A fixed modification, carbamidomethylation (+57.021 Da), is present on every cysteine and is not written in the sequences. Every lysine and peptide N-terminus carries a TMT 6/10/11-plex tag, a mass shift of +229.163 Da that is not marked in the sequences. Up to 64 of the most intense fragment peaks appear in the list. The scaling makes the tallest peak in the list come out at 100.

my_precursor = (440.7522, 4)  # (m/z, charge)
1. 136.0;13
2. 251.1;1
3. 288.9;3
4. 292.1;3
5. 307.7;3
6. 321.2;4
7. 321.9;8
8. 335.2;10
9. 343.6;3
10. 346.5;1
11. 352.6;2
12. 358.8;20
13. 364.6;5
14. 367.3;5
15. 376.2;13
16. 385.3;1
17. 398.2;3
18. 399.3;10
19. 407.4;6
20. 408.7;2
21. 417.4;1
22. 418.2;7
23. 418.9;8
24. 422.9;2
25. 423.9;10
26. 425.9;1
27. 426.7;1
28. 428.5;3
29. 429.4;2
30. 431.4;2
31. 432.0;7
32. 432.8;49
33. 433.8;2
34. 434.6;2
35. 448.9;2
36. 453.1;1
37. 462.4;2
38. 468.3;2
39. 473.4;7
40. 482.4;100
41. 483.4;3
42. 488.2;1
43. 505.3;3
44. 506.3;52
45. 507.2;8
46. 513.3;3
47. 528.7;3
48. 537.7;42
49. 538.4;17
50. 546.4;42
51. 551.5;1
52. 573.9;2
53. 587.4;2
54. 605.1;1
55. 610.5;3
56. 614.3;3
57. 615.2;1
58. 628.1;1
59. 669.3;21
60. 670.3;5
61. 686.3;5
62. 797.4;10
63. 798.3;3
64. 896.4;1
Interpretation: EFYQVLHTHK
Assignment confidence: high
PTMs: only the fixed ones
Chemical formula: C77[13C]8H128N18[15N]2O20
Mass error: -1.5 ppm
Cleavages seen: 8 of 9
From protein: Inositol polyphosphate-5-phosphatase A (Inpp5a, Q7TNC9)
Protein positions: 36-45
Taxon: Mus musculus
Stretches of unproven order: E1-F2
Assigned peaks: 376.2: y1+; 513.3: y2+; 614.3: y3+; 307.7: y3++; 432.8: y5++; 482.4: y6++; 321.9: y6+++; 546.4: y7++; 506.3: b2+; 669.3: b3+; 335.2: b3++; 797.4: b4+; 399.3: b4++; 896.4: b5+; 505.3: b6++; 423.9: y5-H2O++; 473.4: y6-H2O++; 358.8: y7-H2O+++ or y7-NH3+++; 136.0: immonium Y; 507.2: b2+ isotope; 615.2: y3+ isotope; 670.3: b3+ isotope; 798.3: b4+ isotope

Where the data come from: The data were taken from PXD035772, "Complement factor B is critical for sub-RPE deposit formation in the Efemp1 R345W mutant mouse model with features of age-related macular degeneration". organism=Mus musculus. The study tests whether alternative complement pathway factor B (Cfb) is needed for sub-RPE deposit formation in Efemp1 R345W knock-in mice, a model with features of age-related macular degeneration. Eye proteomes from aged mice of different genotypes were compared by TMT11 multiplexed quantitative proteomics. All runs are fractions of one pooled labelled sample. Proteins were cut into peptides with trypsin. The peptide ions were fragmented by CID; the mass spectrometer was Orbitrap Fusion Lumos. Fragment tolerance: 0.5 m/z.